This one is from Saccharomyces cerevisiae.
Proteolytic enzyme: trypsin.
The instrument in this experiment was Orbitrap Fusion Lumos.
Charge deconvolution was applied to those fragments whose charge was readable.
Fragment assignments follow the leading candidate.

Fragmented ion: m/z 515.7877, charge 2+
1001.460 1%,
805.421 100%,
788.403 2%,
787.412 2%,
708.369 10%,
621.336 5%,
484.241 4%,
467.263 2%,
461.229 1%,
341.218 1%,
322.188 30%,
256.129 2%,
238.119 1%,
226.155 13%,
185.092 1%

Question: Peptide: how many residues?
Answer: 9 amino acid residues.

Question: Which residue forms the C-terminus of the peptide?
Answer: Arginine (R).

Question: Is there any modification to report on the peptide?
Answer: None.

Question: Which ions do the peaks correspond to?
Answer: 185.092 -> int PS, 226.155 -> b2, 238.119 -> int PSA-H2O, 256.129 -> int PSA, 322.188 -> y2, 467.263 -> y8^2, 484.241 -> int PSAID, 621.336 -> y5, 708.369 -> y6, 787.412 -> y7-H2O, 788.403 -> y7-H2O isotope, 805.421 -> y7

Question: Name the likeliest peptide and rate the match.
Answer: PKPSAIDFR
Probability: 99%

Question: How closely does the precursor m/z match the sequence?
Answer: m/z (calc) = 515.7876; error = +0.1 ppm.

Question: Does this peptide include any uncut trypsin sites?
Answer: No.

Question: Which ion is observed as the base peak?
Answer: m/z 805.421 is identified as y7, representing the last 7 residues (PSAIDFR), charge 1+.